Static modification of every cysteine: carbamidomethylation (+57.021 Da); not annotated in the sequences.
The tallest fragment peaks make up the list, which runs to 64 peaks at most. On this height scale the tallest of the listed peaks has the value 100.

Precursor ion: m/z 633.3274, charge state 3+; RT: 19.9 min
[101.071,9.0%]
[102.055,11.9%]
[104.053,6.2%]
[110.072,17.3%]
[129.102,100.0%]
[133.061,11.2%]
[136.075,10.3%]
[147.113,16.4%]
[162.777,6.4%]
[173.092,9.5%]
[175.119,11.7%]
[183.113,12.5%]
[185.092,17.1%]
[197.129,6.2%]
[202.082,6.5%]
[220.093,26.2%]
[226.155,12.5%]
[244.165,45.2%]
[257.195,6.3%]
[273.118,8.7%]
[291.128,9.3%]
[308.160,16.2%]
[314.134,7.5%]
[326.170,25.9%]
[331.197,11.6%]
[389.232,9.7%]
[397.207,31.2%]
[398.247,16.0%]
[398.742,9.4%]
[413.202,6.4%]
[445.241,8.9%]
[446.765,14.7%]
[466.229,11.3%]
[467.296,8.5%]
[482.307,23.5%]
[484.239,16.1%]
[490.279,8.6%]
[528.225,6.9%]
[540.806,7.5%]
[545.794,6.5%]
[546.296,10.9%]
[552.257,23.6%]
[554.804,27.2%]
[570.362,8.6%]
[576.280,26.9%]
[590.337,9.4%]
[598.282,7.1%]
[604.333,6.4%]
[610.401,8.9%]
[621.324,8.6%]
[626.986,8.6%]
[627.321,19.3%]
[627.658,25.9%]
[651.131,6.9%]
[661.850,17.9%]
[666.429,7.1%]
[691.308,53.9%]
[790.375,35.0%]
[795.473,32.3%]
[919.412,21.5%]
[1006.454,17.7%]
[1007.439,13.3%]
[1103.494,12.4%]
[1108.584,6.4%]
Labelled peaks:
147.113	y1
244.165	y2
331.197	y3
445.241	y4
576.280	y5
691.308	y6
790.375	y7
919.412	y8
1006.454	y9
1103.494	y10
552.257	y10^2
467.296	b4
666.429	b6
795.473	b7
398.247	b7^2
446.765	b8^2
490.279	b9^2
1108.584	b10
554.804	b10^2
604.333	b11^2
661.850	b12^2
129.102	y1-H2O
226.155	y2-H2O
389.232	b7-H2O^2
545.794	b10-H2O^2
546.296	b10-NH3^2
183.113	a2
627.321	parent-H2O^3
627.658	parent-NH3^3
185.092	PS internal
202.082	NS internal
257.195	KK internal
314.134	EPS internal
413.202	PSEV internal
528.225	PSEVD internal
101.071	imm Q
102.055	imm E
104.053	imm M
Top candidate: (pyro)-QVKKKAEPSEVDMNSPK
Probability: 0.99
Mass error: -0.6 ppm | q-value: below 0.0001 | Residues whose order the peaks leave open: Q1-K4, K5-A6

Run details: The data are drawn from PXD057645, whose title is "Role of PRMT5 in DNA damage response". Taxonomy: Homo sapiens. The study examines PRMT5, a symmetric arginine dimethyltransferase, and its interacting nuclear and mitochondrial proteins in human cells, and evaluates arginine methylation of these partners. Experimental condition: treatment: untreated. enzyme=trypsin. Peptides were fragmented with HCD and the spectra were recorded on Orbitrap Exploris 240.